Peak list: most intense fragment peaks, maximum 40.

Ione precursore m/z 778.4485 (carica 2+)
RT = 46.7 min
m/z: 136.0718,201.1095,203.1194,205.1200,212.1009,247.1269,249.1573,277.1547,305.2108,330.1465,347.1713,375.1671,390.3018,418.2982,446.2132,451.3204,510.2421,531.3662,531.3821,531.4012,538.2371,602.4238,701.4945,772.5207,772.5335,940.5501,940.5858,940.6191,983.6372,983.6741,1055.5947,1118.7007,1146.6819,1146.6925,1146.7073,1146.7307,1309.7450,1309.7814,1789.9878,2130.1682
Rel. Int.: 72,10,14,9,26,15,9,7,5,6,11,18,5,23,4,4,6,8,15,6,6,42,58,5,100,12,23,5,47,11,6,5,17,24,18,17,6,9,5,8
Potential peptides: {"(itraq8)-ILAVAPNYYID": "high"}
Molecular formula: C67[13C]7H114N15[15N]O20
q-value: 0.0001
Order not shown by the fragments: P6-N7, I10-D11
What each peak is:
701.4945 → b4
983.6372 → b7
602.4238 → b3
418.2982 → b1
375.1671 → PNY internal
1146.6819 → b8
247.1269 → y2
531.3821 → b2
1309.7450 → b9
305.2108 → intact tag
390.3018 → a1
772.5207 → b5

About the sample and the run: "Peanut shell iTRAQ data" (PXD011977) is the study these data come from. Sample organism: Arachis hypogaea. Recorded for this sample: run type: fraction series; material: shell; extract: high-pH reversed-phase peptide fraction; itraq channels: mixed treatment conditions. Proteins were proteolysed with trypsin. Mass spectrometer: TripleTOF 5600.